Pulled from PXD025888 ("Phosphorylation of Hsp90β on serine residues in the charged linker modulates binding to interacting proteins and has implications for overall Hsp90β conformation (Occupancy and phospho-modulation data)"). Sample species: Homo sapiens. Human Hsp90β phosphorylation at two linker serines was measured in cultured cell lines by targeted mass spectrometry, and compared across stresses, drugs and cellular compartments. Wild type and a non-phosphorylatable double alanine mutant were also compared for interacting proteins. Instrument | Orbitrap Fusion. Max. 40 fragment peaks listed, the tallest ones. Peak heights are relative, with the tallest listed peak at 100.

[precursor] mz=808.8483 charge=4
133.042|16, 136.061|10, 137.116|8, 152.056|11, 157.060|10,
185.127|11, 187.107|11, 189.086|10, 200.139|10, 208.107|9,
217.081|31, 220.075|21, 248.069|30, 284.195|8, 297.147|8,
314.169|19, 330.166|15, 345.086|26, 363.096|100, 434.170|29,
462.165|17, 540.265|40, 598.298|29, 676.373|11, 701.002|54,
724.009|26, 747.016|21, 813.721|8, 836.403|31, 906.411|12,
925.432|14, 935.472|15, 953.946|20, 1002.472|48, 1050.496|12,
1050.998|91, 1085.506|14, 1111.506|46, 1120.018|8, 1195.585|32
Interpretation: C[Carbamidomethyl]SDVSELSSS[Phospho]PPGPYHQEPYVC[Carbamidomethyl]K[Label:13C(6)15N(2)]PEER[Label:13C(6)15N(4)] (75%); else C[Carbamidomethyl]SDVSELS[Phospho]SSPPGPYHQEPYVC[Carbamidomethyl]K[Label:13C(6)15N(2)]PEER[Label:13C(6)15N(4)] (10%); else C[Carbamidomethyl]SDVSELSS[Phospho]SPPGPYHQEPYVC[Carbamidomethyl]K[Label:13C(6)15N(2)]PEER[Label:13C(6)15N(4)] (5%)
These differ only in where the modification sits.
Protein: 5'-AMP-activated protein kinase subunit beta-1 (PRKAB1, Q9Y478); Protein positions: 173-199; Taxon: Homo sapiens
What each peak is (best match):
133.042|16 (a1+), 136.061|10 (?), 137.116|8 (?), 152.056|11 (?), 157.060|10 (?),
185.127|11 (y1+), 187.107|11 (int(VS)), 189.086|10 (int(SE-CO)), 200.139|10 (?), 208.107|9 (?),
217.081|31 (int(SE)), 220.075|21 (a2+), 248.069|30 (b2+), 284.195|8 (?), 297.147|8 (int(C[Carbamidomethyl]K[Label:13C(6)15N(2)])),
314.169|19 (y2+), 330.166|15 (int(SEL)), 345.086|26 (b3-H2O+), 363.096|100 (b3+), 434.170|29 (a4+),
462.165|17 (b4+), 540.265|40 (y4+), 598.298|29 (y9++), 676.373|11 (y5+), 701.002|54 (y17+++),
724.009|26 (?), 747.016|21 (?), 813.721|8 (?), 836.403|31 (y6+), 906.411|12 (?),
925.432|14 (y14++), 935.472|15 (y7+), 953.946|20 (y15++), 1002.472|48 (y16++), 1050.496|12 (?),
1050.998|91 (y17++), 1085.506|14 (y18-H3PO4++), 1111.506|46 (?), 1120.018|8 (?), 1195.585|32 (y9+)